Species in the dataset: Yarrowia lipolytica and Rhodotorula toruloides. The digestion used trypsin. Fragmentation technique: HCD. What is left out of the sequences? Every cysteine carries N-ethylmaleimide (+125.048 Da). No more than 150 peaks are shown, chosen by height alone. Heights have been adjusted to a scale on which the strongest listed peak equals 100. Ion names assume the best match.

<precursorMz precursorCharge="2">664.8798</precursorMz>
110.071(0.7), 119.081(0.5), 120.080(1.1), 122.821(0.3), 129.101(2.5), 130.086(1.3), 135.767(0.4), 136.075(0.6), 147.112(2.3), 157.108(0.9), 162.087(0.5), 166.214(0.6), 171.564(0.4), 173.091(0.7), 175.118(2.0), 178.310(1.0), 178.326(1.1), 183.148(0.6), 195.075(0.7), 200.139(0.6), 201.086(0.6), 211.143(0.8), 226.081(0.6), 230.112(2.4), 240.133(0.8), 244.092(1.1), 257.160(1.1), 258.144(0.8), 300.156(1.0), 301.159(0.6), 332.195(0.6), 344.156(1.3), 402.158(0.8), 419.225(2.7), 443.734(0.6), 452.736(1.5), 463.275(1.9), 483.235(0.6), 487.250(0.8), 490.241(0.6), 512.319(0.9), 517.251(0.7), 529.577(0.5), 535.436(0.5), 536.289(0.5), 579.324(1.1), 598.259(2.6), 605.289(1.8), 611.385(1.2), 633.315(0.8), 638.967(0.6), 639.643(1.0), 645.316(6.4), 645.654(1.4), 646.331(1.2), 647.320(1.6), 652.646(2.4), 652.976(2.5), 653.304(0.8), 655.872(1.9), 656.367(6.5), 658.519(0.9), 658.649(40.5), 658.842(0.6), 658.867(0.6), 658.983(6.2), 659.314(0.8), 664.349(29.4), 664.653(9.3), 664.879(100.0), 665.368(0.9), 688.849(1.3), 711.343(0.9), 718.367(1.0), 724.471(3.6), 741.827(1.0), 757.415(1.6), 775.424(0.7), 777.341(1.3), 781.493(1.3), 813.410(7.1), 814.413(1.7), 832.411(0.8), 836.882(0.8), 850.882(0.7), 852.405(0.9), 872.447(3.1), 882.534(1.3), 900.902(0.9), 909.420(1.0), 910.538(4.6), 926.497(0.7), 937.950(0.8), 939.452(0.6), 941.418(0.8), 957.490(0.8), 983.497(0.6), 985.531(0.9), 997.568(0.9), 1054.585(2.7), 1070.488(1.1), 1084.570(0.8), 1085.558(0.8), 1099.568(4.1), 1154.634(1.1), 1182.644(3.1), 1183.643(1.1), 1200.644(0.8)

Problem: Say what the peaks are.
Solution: 147.112 = y1, 332.195 = y3, 419.225 = y4, 605.289 = y6, 718.367 = y7, 512.319 = b4, 611.385 = b5, 724.471 = b6, 781.493 = b7, 910.538 = b8, 997.568 = b9, 1054.585 = b10, 1182.644 = b11, 129.101 = y1-H2O, 130.086 = y1-NH3, 257.160 = y2-H2O, 258.144 = y2-NH3, 1154.634 = y11-H2O, 882.534 = a8, 655.872 = p-H2O++, 656.367 = p-NH3++, 664.879 = p++, 300.156 = internal IGE, 1183.643 = b11 13C

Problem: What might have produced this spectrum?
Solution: RLIEVIGESGQK
Confidence: 0.99

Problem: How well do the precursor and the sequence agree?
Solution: Error in ppm: -0.7 (calculated m/z 664.8803).

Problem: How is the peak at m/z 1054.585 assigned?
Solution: The identity of the m/z 1054.585 peak is b10: the first 10 residues (RLIEVIGESG), charge 1+.

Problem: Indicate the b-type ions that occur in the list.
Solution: b4, b5, b6, b7, b8, b9, b10 and b11.